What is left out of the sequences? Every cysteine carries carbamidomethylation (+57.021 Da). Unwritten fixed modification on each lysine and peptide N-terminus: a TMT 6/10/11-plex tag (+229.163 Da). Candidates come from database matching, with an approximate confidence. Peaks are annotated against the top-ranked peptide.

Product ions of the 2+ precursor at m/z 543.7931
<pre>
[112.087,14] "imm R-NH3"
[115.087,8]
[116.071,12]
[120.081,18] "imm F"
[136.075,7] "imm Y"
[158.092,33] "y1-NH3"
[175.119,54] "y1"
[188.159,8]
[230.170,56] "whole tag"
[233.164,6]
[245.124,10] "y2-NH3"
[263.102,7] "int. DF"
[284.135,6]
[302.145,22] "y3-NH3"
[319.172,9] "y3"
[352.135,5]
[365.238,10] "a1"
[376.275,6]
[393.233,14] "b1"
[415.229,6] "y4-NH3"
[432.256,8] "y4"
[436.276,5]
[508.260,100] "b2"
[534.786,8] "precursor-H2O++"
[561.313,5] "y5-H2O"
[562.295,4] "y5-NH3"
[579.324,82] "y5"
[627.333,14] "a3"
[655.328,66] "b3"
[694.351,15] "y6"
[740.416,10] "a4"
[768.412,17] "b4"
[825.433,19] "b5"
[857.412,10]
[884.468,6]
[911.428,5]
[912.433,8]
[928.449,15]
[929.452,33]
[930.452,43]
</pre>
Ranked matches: {"YDFIGSR": 0.99}
Monoisotopic mass: 1085.5708 Da
Matched intensity: 78%
Bond coverage: 6 of 6
Measured neutral mass: 1085.572 Da

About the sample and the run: Digest: trypsin.